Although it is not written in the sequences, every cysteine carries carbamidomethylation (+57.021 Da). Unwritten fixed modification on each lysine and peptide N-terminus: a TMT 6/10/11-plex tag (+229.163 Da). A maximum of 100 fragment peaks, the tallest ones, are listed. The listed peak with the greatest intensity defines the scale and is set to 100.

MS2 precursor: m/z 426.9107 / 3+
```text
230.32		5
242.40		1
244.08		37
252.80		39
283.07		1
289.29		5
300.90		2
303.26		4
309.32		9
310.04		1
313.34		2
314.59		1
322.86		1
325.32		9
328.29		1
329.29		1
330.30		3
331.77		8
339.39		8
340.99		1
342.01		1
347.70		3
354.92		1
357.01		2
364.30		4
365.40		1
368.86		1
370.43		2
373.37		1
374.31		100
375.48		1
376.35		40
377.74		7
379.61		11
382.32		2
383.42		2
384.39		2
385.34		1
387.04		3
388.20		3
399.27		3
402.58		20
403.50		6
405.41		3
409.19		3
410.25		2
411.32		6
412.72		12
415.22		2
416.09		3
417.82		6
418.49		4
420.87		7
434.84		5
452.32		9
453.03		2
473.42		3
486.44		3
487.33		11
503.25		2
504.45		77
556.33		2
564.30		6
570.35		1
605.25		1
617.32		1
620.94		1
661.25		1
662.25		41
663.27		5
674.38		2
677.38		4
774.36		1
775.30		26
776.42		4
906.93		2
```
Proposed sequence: T(+79.97)PPGIQK - 0.99
Protein match: BCL-6 corepressor (BCOR, Q6W2J9)
Location: 151-157
Residues the ladder does not order: P2-G4
Peak assignments:
* 504.45 = y2+
* 662.25 = b4+
* 376.35 = y1+
* 252.80 = y2++
* 775.30 = b5+
* 487.33 = y2-NH3+
* 379.61 = b5-H2O++
* 309.32 = y3++
* 452.32 = b6++
* 331.77 = b4++
* 339.39 = b5-H3PO4++
* 411.32 = b1+
* 434.84 = y6++
* 663.27 = b4+ isotope
* 776.42 = b5+ isotope
* 486.44 = y2-H2O+

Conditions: The sample was taken from Homo sapiens. The sample: strain: HEK293T; material: cells; extract: phosphopeptide enrichment (Fe-NTA); fraction: 6. The peptides result from digestion with trypsin. Acquired on Orbitrap Fusion Lumos with CID. Fragment m/z values are accurate only to about 0.5.